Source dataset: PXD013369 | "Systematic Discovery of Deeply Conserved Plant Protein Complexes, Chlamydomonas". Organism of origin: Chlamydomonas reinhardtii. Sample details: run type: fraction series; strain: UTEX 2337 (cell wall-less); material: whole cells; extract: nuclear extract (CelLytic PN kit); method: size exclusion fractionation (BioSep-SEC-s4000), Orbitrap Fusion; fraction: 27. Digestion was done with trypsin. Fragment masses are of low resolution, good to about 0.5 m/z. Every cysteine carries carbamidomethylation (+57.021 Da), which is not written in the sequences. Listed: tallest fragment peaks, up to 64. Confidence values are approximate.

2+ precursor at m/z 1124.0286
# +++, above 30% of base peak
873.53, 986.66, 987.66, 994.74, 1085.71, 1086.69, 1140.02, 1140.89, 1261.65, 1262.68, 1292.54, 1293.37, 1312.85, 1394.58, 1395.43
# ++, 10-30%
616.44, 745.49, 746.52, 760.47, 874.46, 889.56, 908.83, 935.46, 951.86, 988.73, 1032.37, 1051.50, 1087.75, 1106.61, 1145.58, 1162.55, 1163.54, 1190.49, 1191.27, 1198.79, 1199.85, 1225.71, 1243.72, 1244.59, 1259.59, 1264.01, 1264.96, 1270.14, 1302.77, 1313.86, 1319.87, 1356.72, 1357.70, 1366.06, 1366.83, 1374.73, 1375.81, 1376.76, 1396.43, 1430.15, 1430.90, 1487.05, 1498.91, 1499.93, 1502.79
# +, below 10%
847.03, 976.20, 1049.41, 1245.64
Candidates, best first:
#1 DASSDDSAWNLVLQEEQIAR, good
Theoretical neutral mass: 2246.0451 Da
Share of listed intensity explained: 49%
Bond coverage: 8 of 19
From protein: Peptidase M11 gametolysin domain-containing protein (CHLRE_03g144564v5, A8J363)
Species: Chlamydomonas reinhardtii
Measured neutral mass: 2246.043 Da
Order not fixed by the main ion series: D1-A8, E16-R20
Fragment annotation: 616.44 y5, 745.49 y6, 873.53 y7, 986.66 y8, 1085.71 y9, 1198.79 y10, 1312.85 y11, 1498.91 y12, 935.46 b9, 1049.41 b10, 1162.55 b11, 1261.65 b12, 1374.73 b13, 1502.79 b14, 1032.37 b10-NH3, 1145.58 b11-NH3, 1243.72 b12-H2O, 1244.59 b12-NH3, 1356.72 b13-H2O, 1357.70 b13-NH3, 746.52 y6 iso1, 874.46 y7 iso1, 987.66 y8 iso1, 1086.69 y9 iso1, 1163.54 b11 iso1, 1199.85 y10 iso1, 1245.64 b12-NH3 iso1, 1262.68 b12 iso1, 1313.86 y11 iso1, 1499.93 y12 iso1